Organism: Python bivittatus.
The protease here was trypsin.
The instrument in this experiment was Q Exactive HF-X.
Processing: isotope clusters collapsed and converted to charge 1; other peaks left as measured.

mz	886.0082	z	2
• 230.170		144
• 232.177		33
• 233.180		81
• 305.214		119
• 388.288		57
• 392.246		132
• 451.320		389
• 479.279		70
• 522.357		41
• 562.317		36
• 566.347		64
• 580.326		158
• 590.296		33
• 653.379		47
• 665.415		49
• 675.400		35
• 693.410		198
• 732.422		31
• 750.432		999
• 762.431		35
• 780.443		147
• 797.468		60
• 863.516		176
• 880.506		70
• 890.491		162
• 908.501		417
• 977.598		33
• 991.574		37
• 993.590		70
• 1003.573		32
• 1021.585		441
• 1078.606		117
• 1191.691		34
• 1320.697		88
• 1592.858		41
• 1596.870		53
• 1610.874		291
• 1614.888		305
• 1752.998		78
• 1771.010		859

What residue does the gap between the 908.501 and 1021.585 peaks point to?
The interval measures 113.084 and matches leucine or isoleucine (L/I), residue mass 113.084.

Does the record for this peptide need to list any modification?
Yes, the following: a TMTpro tag on the N-terminus and a TMTpro tag on K11.

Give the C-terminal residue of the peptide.
It is lysine (K).

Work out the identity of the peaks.
305.214 → whole tag
392.246 → b1
451.320 → y1
479.279 → b2
562.317 → b3-18
566.347 → y2
580.326 → b3
653.379 → y3
665.415 → a4
675.400 → b4-18
693.410 → b4
732.422 → y4-18
750.432 → y4
762.431 → b5-18
780.443 → b5
863.516 → y5
880.506 → a6
890.491 → b6-18
908.501 → b6
991.574 → y6
993.590 → a7
1003.573 → b7-18
1021.585 → b7
1078.606 → y7
1191.691 → y8
1320.697 → b10
1771.010 → prec

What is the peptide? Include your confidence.
(+304.21)-SSTLSQLPSDK(+304.21)
Certainty: 99%
Other candidates: -

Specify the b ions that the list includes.
b1, b2, b3, b4, b5, b6, b7 and b10.

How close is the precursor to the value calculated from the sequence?
The calculated value is m/z 886.0083, and the resulting error is -0.1 ppm.

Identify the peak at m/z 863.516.
The annotation at m/z 863.516 is y5, which stands for the last 5 residues (LPSDK), charge 1+.